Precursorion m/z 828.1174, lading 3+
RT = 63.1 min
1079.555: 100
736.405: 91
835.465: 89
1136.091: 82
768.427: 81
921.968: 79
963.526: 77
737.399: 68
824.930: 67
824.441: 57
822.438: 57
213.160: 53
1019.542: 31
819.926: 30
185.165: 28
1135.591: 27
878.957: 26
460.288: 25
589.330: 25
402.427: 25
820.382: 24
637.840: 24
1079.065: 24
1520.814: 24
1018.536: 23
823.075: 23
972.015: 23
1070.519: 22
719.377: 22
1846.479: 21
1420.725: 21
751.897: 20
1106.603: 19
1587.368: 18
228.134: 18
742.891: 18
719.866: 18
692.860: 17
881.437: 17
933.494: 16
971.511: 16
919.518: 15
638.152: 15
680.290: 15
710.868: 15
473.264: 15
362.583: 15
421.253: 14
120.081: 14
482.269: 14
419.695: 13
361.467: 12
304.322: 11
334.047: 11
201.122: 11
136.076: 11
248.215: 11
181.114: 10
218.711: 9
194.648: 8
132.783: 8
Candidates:
* LVINTVSFDKDSTVQVFEATIR (90%)
Modifications: none | Formula: C111H180N28O36 | Theoretical neutral mass: 2481.3115 Da | Error: +7.6 ppm | Matched intensity: 47% | From protein: ER degradation-enhancing alpha-mannosidase-like protein 1 (EDEM1, Q92611) | Residues: 208-229 | Species: Homo sapiens | Observed mass: 2481.330 Da
Labelled peaks:
1079.555: 100 [?]
736.405: 91 [y6]
835.465: 89 [y7]
1136.091: 82 [?]
768.427: 81 [?]
921.968: 79 [y16²⁺]
963.526: 77 [y8]
737.399: 68 [?]
824.930: 67 [?]
824.441: 57 [b15²⁺]
822.438: 57 [prec-NH3³⁺]
213.160: 53 [b2]
1019.542: 31 [?]
819.926: 30 [?]
185.165: 28 [a2]
1135.591: 27 [y20²⁺]
878.957: 26 [?]
460.288: 25 [y4]
589.330: 25 [y5]
402.427: 25 [?]
820.382: 24 [?]
637.840: 24 [?]
1079.065: 24 [y19²⁺]
1520.814: 24 [?]
1018.536: 23 [?]
823.075: 23 [?]
972.015: 23 [y17²⁺ 13C]
1070.519: 22 [y19-NH3²⁺]
719.377: 22 [y6-NH3]
1846.479: 21 [?]
1420.725: 21 [b13]
751.897: 20 [b14-NH3²⁺]
1106.603: 19 [?]
1587.368: 18 [?]
228.134: 18 [internal IN]
742.891: 18 [?]
719.866: 18 [?]
692.860: 17 [?]
881.437: 17 [?]
933.494: 16 [?]
971.511: 16 [y17²⁺]
919.518: 15 [?]
638.152: 15 [?]
680.290: 15 [?]
710.868: 15 [b13²⁺]
473.264: 15 [y8-H2O²⁺]
362.583: 15 [?]
421.253: 14 [?]
120.081: 14 [imm F]
482.269: 14 [y8²⁺]
419.695: 13 [?]
361.467: 12 [?]
304.322: 11 [?]
334.047: 11 [?]
201.122: 11 [internal TV]
136.076: 11 [?]
248.215: 11 [?]
181.114: 10 [?]
218.711: 9 [?]
194.648: 8 [?]
132.783: 8 [?]

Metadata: Material from Homo sapiens was analysed. Peptides were produced with trypsin as the protease. Note that fragmentation was by HCD.